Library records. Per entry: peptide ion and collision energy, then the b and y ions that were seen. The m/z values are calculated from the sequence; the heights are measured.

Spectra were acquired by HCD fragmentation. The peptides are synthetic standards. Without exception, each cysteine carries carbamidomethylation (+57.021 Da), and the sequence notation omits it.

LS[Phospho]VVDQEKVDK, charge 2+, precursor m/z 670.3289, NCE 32
147.1128 = 2099 y1
262.1397 = 3100 y2
281.0897 = 400 b2
361.2082 = 1700 y3
373.7058 = 400 y6²⁺
431.2193 = 1000 y7²⁺
480.7535 = 2199 y8²⁺
489.3031 = 1999 y4
530.2877 = 600 y9²⁺
618.3457 = 1500 y5
746.4043 = 2800 y6
861.4312 = 9999 y7
960.4996 = 6098 y8
1059.5681 = 900 y9

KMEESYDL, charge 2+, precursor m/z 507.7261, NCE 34
132.1019 = 9999 y1
247.1288 = 5698 y2
260.1427 = 700 b2
389.1853 = 1500 b3
410.1922 = 100 y3
518.2279 = 1200 b4
605.2599 = 3100 b5
768.3232 = 1899 b6
883.3502 = 5297 b7

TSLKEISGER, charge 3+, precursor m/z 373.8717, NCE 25
175.1190 = 7177 y1
181.0951 = 256 y3²⁺
189.0870 = 3845 b2
224.6112 = 2307 y4²⁺
280.1579 = 256 b5²⁺
302.1711 = 256 b3
304.1616 = 2563 y2
361.1830 = 9999 y3
409.7220 = 7948 y7²⁺
430.2660 = 1025 b4
448.2150 = 6152 y4
466.2640 = 5639 y8²⁺
509.7800 = 8715 y9²⁺
559.3086 = 4357 b5
561.2991 = 5126 y5
672.3926 = 1025 b6
690.3417 = 9228 y6
818.4366 = 1794 y7

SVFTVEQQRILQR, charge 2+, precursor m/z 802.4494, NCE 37
175.1190 = 9999 y1
187.1077 = 5097 b2
303.1775 = 1999 y2
334.1761 = 2300 b3
416.2616 = 2300 y3
435.2238 = 1200 b4
471.2856 = 4499 y7²⁺
529.3456 = 800 y4
635.8649 = 1100 y10²⁺
709.3992 = 800 y11²⁺
1429.7798 = 900 b12

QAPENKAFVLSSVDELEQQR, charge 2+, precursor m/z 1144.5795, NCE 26
175.1190 = 435 y1
431.2361 = 870 y3
673.3628 = 435 y5
739.3734 = 870 b7
802.4053 = 2174 y6
886.4418 = 435 b8
917.4323 = 1305 y7
931.9839 = 870 y16²⁺
985.5101 = 1305 b9
1045.0316 = 9999 y18²⁺
1080.5502 = 870 y19²⁺
1098.5942 = 870 b10
1103.5327 = 1739 y9
1190.5648 = 2174 y10
1303.6488 = 2610 y11
1402.7173 = 1739 y12
1549.7856 = 1305 y13
1620.8228 = 870 y14

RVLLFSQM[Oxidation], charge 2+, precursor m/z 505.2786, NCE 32
166.0532 = 9999 y1
256.1768 = 400 b2
294.1118 = 600 y2
358.7263 = 300 b6²⁺
369.2609 = 2199 b3
381.1439 = 700 y3
482.3449 = 5698 b4
629.4133 = 6601 b5
716.4454 = 3200 b6
844.5040 = 4399 b7

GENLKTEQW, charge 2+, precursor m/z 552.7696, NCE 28
187.0713 = 6000 b2
205.0972 = 9999 y1
301.1143 = 4599 b3
333.1557 = 1500 y2
386.6954 = 300 b7²⁺
414.1983 = 2199 b4
450.7247 = 400 b8²⁺
459.7376 = 400 y7²⁺
462.1983 = 100 y3
542.2933 = 600 b5
563.2460 = 500 y4
643.3409 = 900 b6
691.3409 = 4699 y5
772.3835 = 3100 b7
804.4250 = 1800 y6
900.4421 = 7402 b8
918.4680 = 4399 y7

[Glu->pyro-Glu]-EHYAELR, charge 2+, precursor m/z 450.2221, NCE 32
175.1190 = 1800 y1
249.0982 = 9999 b2
288.2030 = 3401 y2
394.7061 = 600 y6²⁺
412.1616 = 2099 b3
417.2456 = 1500 y3
483.1987 = 900 b4
488.2827 = 4799 y4
612.2413 = 400 b5
651.3461 = 7001 y5

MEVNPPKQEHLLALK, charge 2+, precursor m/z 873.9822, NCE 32
147.1128 = 1100 y1
260.1969 = 1200 y2
261.0904 = 7001 b2
331.2340 = 1600 y3
360.1588 = 2400 b3
444.3181 = 1200 y4
474.2017 = 1500 b4
476.2847 = 300 y8²⁺
540.3322 = 200 y9²⁺
557.4021 = 400 y5
571.2545 = 300 b5
588.8586 = 900 y10²⁺
595.7848 = 2099 b10²⁺
637.3850 = 9999 y11²⁺
652.3268 = 1899 b11²⁺
694.4064 = 1400 y12²⁺
708.8688 = 1500 b12²⁺
743.9407 = 1000 y13²⁺
744.3874 = 1999 b13²⁺
800.9294 = 400 b14²⁺
808.4620 = 100 y14²⁺
823.5036 = 500 y7
924.4608 = 100 b8
951.5622 = 600 y8
1053.5034 = 200 b9
1079.6571 = 400 y9
1176.7100 = 2400 y10
1190.5623 = 300 b10
1273.7627 = 4799 y11
1303.6464 = 400 b11
1387.8057 = 800 y12
1416.7303 = 300 b12
1486.8740 = 200 y13

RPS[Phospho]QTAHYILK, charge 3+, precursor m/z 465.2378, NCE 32
147.1128 = 7499 y1
254.1611 = 9101 b2
260.1969 = 2800 y2
337.2052 = 2500 y5²⁺
372.7238 = 400 y6²⁺
373.2809 = 1200 y3
423.2476 = 600 y7²⁺
429.6845 = 9999 b7²⁺
511.2162 = 6000 b8²⁺
536.3442 = 2700 y4
549.2181 = 200 b4
567.7582 = 1200 b9²⁺
650.2657 = 300 b5
673.4032 = 2900 y5
721.3029 = 1400 b6
744.4403 = 1000 y6
858.3618 = 1400 b7
1021.4251 = 300 b8

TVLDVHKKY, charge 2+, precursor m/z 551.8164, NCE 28
182.0812 = 500 y1
201.1234 = 6201 b2
310.1761 = 1400 y2
314.2074 = 600 b3
337.7029 = 300 y5²⁺
395.2163 = 300 y6²⁺
429.2344 = 1000 b4
438.2711 = 1100 y3
451.7584 = 6401 y7²⁺
461.2794 = 4099 b8²⁺
501.2926 = 1400 y8²⁺
528.3028 = 200 b5
575.3300 = 1500 y4
665.3617 = 600 b6
674.3984 = 1800 y5
789.4254 = 3501 y6
793.4567 = 1200 b7
902.5094 = 9999 y7
921.5516 = 200 b8
1001.5778 = 200 y8